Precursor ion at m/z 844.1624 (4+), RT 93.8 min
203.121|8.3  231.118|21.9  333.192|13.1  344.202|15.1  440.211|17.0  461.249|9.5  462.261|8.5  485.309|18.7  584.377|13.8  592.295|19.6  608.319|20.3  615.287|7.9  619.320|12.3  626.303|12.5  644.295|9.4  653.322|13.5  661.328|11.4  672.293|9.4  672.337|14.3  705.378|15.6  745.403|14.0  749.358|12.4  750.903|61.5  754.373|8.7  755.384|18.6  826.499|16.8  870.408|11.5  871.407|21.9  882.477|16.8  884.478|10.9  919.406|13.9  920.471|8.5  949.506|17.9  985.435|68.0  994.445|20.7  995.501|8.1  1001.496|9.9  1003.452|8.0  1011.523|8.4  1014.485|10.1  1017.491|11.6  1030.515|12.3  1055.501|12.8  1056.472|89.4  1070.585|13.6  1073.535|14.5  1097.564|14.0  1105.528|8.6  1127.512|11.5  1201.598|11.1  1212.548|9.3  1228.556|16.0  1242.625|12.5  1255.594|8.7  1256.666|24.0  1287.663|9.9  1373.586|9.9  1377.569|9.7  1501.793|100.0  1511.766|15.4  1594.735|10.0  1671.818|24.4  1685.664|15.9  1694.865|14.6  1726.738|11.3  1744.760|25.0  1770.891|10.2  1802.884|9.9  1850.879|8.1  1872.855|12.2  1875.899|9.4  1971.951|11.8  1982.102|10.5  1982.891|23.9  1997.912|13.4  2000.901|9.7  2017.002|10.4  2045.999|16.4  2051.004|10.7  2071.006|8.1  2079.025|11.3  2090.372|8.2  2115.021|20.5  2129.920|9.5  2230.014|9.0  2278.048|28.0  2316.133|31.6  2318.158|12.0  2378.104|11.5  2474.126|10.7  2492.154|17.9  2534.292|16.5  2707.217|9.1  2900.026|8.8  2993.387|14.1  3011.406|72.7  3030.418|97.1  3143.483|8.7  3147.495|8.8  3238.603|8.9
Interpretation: MVIPGGIDVNTYLQKPSQGM[Oxidation]TAADDFFQGTR (99%)
Formula: C147H229N39O48S2; Monoisotopic mass: 3372.6119 Da; Precursor mass error: +2.6 ppm; Matched intensity: 41%; Bonds covered: 17 of 30; Protein match: Dihydropyrimidinase-related protein 1 (CRMP1, Q14194); Location: 64-94; Protein's organism: Homo sapiens; Order not fixed by the main ion series: M1-V2, P4-V9, Y12-L13, P16-M20, G29-R31
Labelled peaks: b14+ 1501.793 | y28+ 3030.418 | y9+ 1056.472 | y8+ 985.435 | y16+ 1744.760 | y18-H2O+ 1982.891 | b2+ 231.118 | y5+ 608.319 | y6+ 755.384 | y22+ 2492.154 | internal-PGGID 440.211 | b9+ 882.477 | y11+ 1228.556 | b3+ 344.202 | b20++ 1073.535 | b11+ 1097.564 | y3+ 333.192 | b12-H2O+ 1242.625 | y17+ 1872.855 | b22+ 2318.158 | y7+ 870.408 | y10+ 1127.512 | y21+ 2378.104 | y16-H2O+ 1726.738 | y22-H2O+ 2474.126 | y18+ 2000.901 | y4+ 461.249 | y29+ 3143.483 | a2+ 203.121

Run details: This sample is of Homo sapiens origin. Sample conditions: material: cerebral cortex; clinical group: chronic traumatic encephalopathy; extract: sarkosyl-insoluble fraction. The proteins had been digested by trypsin. The instrument was timsTOF Pro.